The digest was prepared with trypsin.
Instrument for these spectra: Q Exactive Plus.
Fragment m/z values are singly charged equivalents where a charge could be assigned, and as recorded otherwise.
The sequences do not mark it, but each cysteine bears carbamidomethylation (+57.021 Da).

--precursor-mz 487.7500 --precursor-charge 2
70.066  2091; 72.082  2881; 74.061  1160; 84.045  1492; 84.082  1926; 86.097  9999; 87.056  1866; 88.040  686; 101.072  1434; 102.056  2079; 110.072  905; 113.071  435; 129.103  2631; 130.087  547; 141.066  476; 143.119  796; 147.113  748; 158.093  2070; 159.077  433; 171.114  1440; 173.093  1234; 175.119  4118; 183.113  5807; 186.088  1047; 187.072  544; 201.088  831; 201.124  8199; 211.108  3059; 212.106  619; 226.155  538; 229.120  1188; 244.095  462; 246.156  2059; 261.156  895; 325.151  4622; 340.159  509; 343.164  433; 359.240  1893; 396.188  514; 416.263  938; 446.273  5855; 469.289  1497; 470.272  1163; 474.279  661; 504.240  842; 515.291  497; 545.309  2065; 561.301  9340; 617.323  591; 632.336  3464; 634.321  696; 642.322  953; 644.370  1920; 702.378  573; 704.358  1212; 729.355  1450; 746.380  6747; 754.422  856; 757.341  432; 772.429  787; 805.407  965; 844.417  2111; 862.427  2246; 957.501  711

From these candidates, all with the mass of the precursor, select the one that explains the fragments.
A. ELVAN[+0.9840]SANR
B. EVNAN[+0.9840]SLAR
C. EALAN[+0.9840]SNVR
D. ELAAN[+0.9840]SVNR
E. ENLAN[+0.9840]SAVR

Option B.

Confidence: almost certain, 99%
Fragment matches: imm V 72.08 | imm E-H2O 84.05 | imm L/I 86.10 | imm N 87.06 | a1 102.06 | y1-NH3 158.09 | int AN[+0.9840]-CO 159.08 | y1 175.12 | int NA 186.09 | int AN[+0.9840] 187.07 | a2 201.12 | b2-H2O 211.11 | b2 229.12 | y2 246.16 | b3-H2O 325.15 | b3 343.16 | y3 359.24 | b4-H2O 396.19 | y4 446.27 | y5 561.30 | y6 632.34 | y7 746.38